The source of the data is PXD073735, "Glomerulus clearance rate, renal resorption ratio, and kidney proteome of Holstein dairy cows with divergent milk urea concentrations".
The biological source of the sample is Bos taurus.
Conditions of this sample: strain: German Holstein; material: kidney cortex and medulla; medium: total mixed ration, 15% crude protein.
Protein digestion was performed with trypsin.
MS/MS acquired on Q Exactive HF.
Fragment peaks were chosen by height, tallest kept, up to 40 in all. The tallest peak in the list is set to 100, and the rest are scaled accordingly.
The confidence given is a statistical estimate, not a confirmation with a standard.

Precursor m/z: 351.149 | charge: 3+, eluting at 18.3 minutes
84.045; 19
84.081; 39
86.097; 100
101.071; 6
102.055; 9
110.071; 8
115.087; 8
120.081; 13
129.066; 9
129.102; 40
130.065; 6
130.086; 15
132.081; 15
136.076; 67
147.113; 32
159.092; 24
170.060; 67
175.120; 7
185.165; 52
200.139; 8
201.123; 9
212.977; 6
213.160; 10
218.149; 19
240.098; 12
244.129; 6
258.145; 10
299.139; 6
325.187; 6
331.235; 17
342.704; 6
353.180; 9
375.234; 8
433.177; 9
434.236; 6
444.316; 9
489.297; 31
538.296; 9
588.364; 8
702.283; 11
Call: WYC[Propionamide]DHEK - 98%
PTMs: propionamide on C3; Intensity explained: 38%; Cleavages seen: 3 of 6; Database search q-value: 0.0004; Observed mass: 1050.425 Da; Residues whose order the peaks leave open: C3-E6
Identified fragments: 136.076 is Y immonium, 129.102 is y(1)-H2O, 84.081 is K-NH3 immonium, 147.113 is y(1), 159.092 is W immonium, 84.045 is E-H2O immonium, 130.086 is y(1)-NH3, 702.283 is y(5), 258.145 is y(2)-H2O, 433.177 is y(6)++, 102.055 is E immonium, 110.071 is H immonium